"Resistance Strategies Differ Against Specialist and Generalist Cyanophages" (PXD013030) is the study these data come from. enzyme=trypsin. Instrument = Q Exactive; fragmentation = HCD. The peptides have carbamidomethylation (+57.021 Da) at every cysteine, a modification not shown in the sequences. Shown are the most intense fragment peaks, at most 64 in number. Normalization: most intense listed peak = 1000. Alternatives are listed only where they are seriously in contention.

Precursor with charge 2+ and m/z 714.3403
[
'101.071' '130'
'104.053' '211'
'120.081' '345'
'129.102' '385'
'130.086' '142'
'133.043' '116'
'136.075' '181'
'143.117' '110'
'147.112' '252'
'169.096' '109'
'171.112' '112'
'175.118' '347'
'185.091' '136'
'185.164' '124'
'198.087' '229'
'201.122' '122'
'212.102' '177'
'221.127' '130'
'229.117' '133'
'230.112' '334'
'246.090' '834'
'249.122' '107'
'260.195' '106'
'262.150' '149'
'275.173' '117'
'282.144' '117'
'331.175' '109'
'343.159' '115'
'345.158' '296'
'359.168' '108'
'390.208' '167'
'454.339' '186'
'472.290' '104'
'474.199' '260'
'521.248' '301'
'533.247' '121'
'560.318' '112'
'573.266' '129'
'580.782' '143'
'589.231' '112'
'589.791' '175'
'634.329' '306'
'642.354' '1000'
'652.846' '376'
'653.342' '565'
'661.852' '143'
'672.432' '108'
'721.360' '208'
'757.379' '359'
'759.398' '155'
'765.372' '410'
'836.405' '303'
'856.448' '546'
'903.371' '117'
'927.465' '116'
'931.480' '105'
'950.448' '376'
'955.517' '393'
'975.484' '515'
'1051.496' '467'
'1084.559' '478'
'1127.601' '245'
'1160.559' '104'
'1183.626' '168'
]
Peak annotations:
| m/z | ion |
|---|---|
| 101.071 | a2 |
| 104.053 | immonium M |
| 120.081 | immonium F |
| 175.118 | y1 |
| 212.102 | b3-H2O |
| 230.112 | b3 |
| 262.150 | y2 |
| 359.168 | b4-H2O |
| 390.208 | y3 |
| 521.248 | y4 |
| 634.329 | y5 |
| 765.372 | y6 |
| 836.405 | y7 |
| 950.448 | y8 |
| 1051.496 | y9 |
Likeliest peptide: GATFTNAMLMQSR (0.99)
Modified residues: none | Chemical formula: C59H98N18O19S2 | Theoretical neutral mass: 1426.6697 Da | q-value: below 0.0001 | Order taken from the database: G1-T3
Likely interfering peptide: MNVEVVDPAEGIR, charge 2, m/z 714.86; its peaks: b2 246.090, b3 345.158, b4 474.199, b5 573.266, y6 642.354, y7 757.379, y8 856.448, y9 955.517, y10 1084.559, y11 1183.626